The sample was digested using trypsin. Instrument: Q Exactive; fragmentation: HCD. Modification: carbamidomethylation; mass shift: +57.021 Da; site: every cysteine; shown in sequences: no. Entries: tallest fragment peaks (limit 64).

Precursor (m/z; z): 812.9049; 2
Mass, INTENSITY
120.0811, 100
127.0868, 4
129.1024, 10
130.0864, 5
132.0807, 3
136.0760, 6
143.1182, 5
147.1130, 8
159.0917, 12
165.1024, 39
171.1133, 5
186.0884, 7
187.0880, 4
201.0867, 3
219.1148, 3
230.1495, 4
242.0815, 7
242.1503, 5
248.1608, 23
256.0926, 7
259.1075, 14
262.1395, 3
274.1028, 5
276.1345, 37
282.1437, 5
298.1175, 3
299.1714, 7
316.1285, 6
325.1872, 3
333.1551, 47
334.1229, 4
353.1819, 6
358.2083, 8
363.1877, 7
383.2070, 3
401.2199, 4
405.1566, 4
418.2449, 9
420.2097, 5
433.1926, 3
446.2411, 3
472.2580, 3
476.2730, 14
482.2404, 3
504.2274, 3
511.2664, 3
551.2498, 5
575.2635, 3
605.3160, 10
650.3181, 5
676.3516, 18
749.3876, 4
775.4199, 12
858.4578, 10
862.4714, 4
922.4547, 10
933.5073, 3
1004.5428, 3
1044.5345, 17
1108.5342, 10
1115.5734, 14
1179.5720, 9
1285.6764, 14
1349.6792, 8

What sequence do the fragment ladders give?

With m/z 812.9049 and charge 2+, the precursor has a neutral mass of 1623.795 Da.

Stepping through the y ions from the C-terminus, beginning from water plus a proton (19.018):
y1 147.1130: +128.0952 = K
y2 248.1608: +101.0478 = T
y3 363.1877: +115.0269 = D
y4 476.2730: +113.0853 = L/I
y5 605.3160: +129.0430 = E
y6 676.3516: +71.0356 = A
y7 775.4199: +99.0683 = V
y8 922.4547: +147.0348 = M(+15.99)
y9 1108.5342: +186.0795 = W
y10 1179.5720: +71.0378 = A
y12 1349.6792: +170.1072 = possibly A + V, or G + L/I
Last y -> MH+ (whole peptide): 275.12 = possibly F + Q, or K + M(+15.99)

In the b series, reading runs from the N-terminus and begins at a proton (1.007):
b2 276.1345: +275.1272 = possibly F + Q, or K + M(+15.99)
b3 333.1551: +57.0206 = G
b4 446.2411: +113.0860 = L/I

Putting the steps together: [275.1272]GLAWM(ox)VAELDTK. This is not a full sequence. Leu and Ile weigh the same, so both are written L.

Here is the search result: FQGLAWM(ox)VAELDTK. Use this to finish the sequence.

- FQ: calculated 275.127, observed 275.1272
The peptide's calculated mass is 1623.797 Da.

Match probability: 99%
Assignments:
- imm(F), 120.0811
- y1-H2O, 129.1024
- y1-NH3, 130.0864
- int GL-CO, 143.1182
- y1, 147.1130
- imm(W), 159.0917
- int GL, 171.1133
- int QG, 186.0884
- int AE, 201.0867
- y2-H2O, 230.1495
- int GLA, 242.1503
- y2, 248.1608
- b2-NH3, 259.1075
- b2, 276.1345
- int QGL, 299.1714
- b3-NH3, 316.1285
- b3, 333.1551
- int WM(ox), 334.1229
- y3, 363.1877
- int AWM(ox), 405.1566
- a4, 418.2449
- int WM(ox)V, 433.1926
- b4, 446.2411
- y4, 476.2730
- int AWM(ox)V, 504.2274
- y5, 605.3160
- y6, 676.3516
- y7, 775.4199
- y8-CH4SO, 858.4578
- y8, 922.4547
- y9-CH4SO, 1044.5345
- y9, 1108.5342
- y10-CH4SO, 1115.5734
- y10, 1179.5720
- y12-CH4SO, 1285.6764
- y12, 1349.6792